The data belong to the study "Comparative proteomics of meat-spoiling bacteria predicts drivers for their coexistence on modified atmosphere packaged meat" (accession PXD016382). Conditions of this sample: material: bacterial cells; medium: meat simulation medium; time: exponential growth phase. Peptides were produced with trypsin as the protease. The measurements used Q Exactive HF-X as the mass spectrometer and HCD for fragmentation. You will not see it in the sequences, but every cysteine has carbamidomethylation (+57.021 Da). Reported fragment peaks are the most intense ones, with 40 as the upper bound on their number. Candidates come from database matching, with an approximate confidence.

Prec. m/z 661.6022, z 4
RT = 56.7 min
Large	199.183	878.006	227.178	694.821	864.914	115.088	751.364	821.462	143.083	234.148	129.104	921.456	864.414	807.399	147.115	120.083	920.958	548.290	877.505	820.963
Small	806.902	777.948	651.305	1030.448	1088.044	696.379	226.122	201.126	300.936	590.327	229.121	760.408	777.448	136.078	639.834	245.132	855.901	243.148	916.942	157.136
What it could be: {"LLNKPFVGSSVLSSALCMDKDFSK": "90%"}
Modified residues: only the fixed ones
Chemical formula: C117H191N29O36S2
Precursor mass error: +13.2 ppm
Bonds covered: 8 of 23
Neutral mass: 2642.380 Da
Order not fixed by the main ion series: N3-K4, P5-V11, S14-L16, C17-F22
Explained peaks: {"y1": 147.115, "y2": 234.148, "y8": 1030.448, "y11^2+": 651.305, "y12^2+": 694.821, "y13^2+": 751.364, "y20^2+": 1088.044, "b2": 227.178, "y1-H2O": 129.104, "a2": 199.183, "immonium F": 120.083}